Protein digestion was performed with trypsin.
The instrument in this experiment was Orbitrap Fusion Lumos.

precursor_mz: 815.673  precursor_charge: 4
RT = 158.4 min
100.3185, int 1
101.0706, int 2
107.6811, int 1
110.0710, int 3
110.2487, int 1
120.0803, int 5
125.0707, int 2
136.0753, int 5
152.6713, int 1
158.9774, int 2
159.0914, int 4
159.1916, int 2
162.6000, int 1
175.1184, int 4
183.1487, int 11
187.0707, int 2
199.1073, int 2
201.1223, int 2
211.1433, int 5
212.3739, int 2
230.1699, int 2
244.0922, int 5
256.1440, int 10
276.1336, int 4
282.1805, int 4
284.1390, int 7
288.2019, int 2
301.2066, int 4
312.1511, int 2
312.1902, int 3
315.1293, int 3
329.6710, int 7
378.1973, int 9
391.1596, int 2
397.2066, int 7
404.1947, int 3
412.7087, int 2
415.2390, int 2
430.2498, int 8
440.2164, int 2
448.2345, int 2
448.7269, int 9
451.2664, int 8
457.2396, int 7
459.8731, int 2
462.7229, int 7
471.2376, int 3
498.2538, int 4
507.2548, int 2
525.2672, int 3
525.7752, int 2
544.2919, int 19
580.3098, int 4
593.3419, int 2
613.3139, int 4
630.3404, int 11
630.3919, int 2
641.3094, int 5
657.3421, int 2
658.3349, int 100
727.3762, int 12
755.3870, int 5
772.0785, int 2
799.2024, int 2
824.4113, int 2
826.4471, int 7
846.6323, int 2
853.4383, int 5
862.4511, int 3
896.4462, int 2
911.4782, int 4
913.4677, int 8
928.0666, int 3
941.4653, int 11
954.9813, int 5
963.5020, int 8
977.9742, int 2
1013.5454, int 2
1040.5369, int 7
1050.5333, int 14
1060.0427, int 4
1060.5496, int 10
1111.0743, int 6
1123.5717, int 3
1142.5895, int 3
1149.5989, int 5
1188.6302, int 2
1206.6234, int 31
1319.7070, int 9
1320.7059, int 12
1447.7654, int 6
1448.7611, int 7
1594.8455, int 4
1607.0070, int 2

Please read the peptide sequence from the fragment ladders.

Precursor (4+) at m/z 815.673: neutral mass 3258.663 Da.

Reading from the C-terminal end, the y series starts at water plus a proton (19.018):
y1 175.1184: +156.1006 = R
y2 288.2019: +113.0835 = L/I
y3 451.2664: +163.0645 = Y
y4 580.3098: +129.0434 = E
y5 727.3762: +147.0664 = F
y6 826.4471: +99.0709 = V
y7 963.5020: +137.0549 = H
y8 1050.5333: +87.0313 = S
y9 1149.5989: +99.0656 = V
y10 1206.6234: +57.0245 = G
y11 1319.7070: +113.0836 = L/I
y12 1447.7654: +128.0584 = Q
y13 1594.8455: +147.0801 = F
Between the last y ion and the whole peptide (MH+): 1664.82 = a gap, left open

b ladder, read from the N-terminal end, beginning with a proton (1.007):
b1 301.2066: +300.1993 = A with the terminal +229.16
b2 430.2498: +129.0432 = E
b3 544.2919: +114.0421 = N
b4 658.3349: +114.0430 = N
b5 755.3870: +97.0521 = P
b6 941.4653: +186.0783 = W
b7 1040.5369: +99.0716 = V

Given the precursor mass, the b ion at 1040.5369 and the y ion at 1594.8455 break bonds that are 625.30 apart: a gap, left open

These steps get as far as [TMT6plex]-AENNPWV[gap 625.30]FQLGVSHVFEYLR, leaving the gaps open. Any L could be I.

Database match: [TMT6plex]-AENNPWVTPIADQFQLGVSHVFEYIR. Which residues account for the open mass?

625.30 = TPIADQ (calculated 625.307)
The peptide's calculated mass is 3258.666 Da.

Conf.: 0.99
Assigned peaks: [(658.33, "b4"), (1206.62, "y10"), (544.29, "b3"), (1050.53, "y8"), (1320.71, "y11 13C"), (727.38, "y5"), (183.15, "internal PI-CO"), (941.47, "b6"), (630.34, "a4"), (256.14, "internal PW-CO"), (1319.71, "y11"), (451.27, "y3"), (430.25, "b2"), (913.47, "a6"), (963.50, "y7"), (1448.76, "y12 13C"), (284.14, "internal PW"), (1040.54, "b7"), (397.21, "internal PIAD"), (826.45, "y6"), (1447.77, "y12"), (853.44, "y14-NH3++"), (1149.60, "y9"), (954.98, "y16++"), (211.14, "internal PI"), (136.08, "imm. Y"), (120.08, "imm. F"), (755.39, "b5"), (244.09, "internal EN"), (641.31, "b4-NH3"), (1594.85, "y13"), (175.12, "y1"), (276.13, "internal QF"), (580.31, "y4"), (282.18, "internal PIA"), (301.21, "b1"), (159.09, "imm. W"), (1060.04, "y18++"), (613.31, "y15+++"), (315.13, "internal ADQ"), (471.24, "internal SHVF"), (525.27, "internal PIADQ"), (404.19, "internal QFQ"), (1123.57, "b8-H2O"), (110.07, "imm. H"), (312.19, "internal TPI"), (101.07, "imm. Q"), (199.11, "internal TP"), (201.12, "internal VT"), (525.78, "y8++"), (288.20, "y2"), (187.07, "internal AD"), (391.16, "internal DQF"), (230.17, "cleaved tag")]